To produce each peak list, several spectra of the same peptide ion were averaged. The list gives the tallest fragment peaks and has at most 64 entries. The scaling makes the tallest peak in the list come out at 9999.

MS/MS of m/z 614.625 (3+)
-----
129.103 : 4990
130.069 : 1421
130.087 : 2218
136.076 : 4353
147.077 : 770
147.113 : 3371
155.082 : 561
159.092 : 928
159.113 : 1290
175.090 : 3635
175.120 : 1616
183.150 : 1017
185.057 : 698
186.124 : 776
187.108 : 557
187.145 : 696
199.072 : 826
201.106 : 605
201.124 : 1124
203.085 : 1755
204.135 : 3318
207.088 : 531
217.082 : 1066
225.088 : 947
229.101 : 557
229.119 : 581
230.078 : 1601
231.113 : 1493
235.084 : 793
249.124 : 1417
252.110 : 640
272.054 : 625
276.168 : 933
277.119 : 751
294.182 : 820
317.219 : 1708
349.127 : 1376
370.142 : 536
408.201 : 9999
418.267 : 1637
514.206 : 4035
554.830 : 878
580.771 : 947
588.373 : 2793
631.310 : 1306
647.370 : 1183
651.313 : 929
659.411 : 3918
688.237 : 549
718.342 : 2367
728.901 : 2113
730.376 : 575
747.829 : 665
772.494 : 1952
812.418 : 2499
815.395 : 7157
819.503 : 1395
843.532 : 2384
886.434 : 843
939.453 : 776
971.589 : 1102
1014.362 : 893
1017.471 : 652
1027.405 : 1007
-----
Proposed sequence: MSS(+79.97)YANHQALAGLTLGK
Estimated confidence: 0.50
Could also be: MS(+79.97)SYANHQALAGLTLGK, 0.35; MSSY(+79.97)ANHQALAGLTLGK, 0.15
Protein: NADPH-dependent 7-cyano-7-deazaguanine reductase (queF, Q46920) | Protein positions: 1-17
Fragment assignments (first sequence):
m/z 129.10: y_1-H2O
m/z 130.09: y_1-NH3
m/z 136.08: imm. Y
m/z 147.11: y_1
m/z 159.11: y_3^2
m/z 186.12: y_2-H2O
m/z 187.11: y_2-NH3
m/z 201.12: y_4-NH3^2
m/z 204.14: y_2
m/z 317.22: y_3
m/z 418.27: y_4
m/z 554.83: y_11^2
m/z 588.37: y_6
m/z 647.37: y_13^2
m/z 659.41: y_7
m/z 728.90: y_14^2
m/z 772.49: y_8
m/z 843.53: y_9
m/z 971.59: y_10

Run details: This one is from Escherichia coli. Fragmentation was carried out by HCD.